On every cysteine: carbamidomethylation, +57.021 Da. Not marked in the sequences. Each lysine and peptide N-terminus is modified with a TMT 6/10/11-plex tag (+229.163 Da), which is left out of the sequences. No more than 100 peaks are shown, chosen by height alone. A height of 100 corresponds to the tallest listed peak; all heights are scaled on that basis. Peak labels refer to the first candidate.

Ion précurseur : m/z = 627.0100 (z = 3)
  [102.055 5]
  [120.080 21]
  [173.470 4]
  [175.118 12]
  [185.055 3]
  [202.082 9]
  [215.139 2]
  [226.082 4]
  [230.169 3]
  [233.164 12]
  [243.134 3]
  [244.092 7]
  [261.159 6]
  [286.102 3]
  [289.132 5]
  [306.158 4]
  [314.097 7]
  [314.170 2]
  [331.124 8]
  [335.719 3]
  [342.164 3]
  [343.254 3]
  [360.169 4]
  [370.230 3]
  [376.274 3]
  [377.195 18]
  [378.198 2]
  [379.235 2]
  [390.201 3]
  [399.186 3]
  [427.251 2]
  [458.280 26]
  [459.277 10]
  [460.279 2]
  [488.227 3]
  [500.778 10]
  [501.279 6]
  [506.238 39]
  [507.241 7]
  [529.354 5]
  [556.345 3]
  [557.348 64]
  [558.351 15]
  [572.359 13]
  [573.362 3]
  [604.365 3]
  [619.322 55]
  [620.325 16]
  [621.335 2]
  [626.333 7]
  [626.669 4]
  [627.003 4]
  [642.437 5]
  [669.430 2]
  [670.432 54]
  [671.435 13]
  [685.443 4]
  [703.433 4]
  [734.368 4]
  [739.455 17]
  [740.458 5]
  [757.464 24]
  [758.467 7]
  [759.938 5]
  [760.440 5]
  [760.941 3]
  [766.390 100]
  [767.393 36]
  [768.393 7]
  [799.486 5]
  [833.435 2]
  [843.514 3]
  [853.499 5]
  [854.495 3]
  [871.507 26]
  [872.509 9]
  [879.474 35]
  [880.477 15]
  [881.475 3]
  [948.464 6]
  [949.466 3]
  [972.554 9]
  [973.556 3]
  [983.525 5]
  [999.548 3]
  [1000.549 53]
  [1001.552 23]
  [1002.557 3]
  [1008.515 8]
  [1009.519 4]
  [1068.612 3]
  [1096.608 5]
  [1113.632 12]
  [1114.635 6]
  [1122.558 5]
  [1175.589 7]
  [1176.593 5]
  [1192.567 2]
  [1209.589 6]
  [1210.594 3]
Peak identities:
175.12  y1
306.16  y2
377.20  y3
506.24  y4
619.32  y5
766.39  y6
879.47  y7
1008.52  y8
1122.56  y9
1209.59  y10
343.25  b1
458.28  b2
557.35  b3
670.43  b4
757.46  b5
871.51  b6
1000.55  b7
1113.63  b8
289.13  y2-NH3
360.17  y3-NH3
488.23  y4-H2O
1192.57  y10-NH3
739.46  b5-H2O
853.50  b6-H2O
983.53  b7-NH3
1096.61  b8-NH3
529.35  a3
642.44  a4
843.51  a6
972.55  a7
202.08  internal-SN
215.14  internal-EL-CO
226.08  internal-NE-H2O
233.16  internal-LF-CO
243.13  internal-EL
244.09  internal-NE
261.16  internal-LF
314.17  internal-IEA
331.12  internal-SNE
390.20  internal-ELF
102.06  immonium E
120.08  immonium F
230.17  whole tag
378.20  y3+i
507.24  y4+i
558.35  b3+i
620.33  y5+i
671.44  b4+i
740.46  b5-H2O+i
758.47  b5+i
767.39  y6+i
768.39  y6+2i
854.50  b6-H2O+i
872.51  b6+i
880.48  y7+i
881.48  y7+2i
973.56  a7+i
1001.55  b7+i
1002.56  b7+2i
1009.52  y8+i
1114.64  b8+i
1210.59  y10+i
Assignment: LDVISNELFIEAMR, 0.99
Mods: only the fixed ones
Theoretical neutral mass: 1878.0124 Da
Mass error: -2.2 ppm
Explained intensity: 84%
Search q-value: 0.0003
Protein's organism: Chaetomium thermophilum
Observed mass: 1878.008 Da
Residues whose order the peaks leave open: none

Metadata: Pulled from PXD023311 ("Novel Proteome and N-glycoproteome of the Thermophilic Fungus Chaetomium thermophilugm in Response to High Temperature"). Sample organism: Thermochaetoides thermophila. Protease used: trypsin. Acquired on Q Exactive Plus with HCD.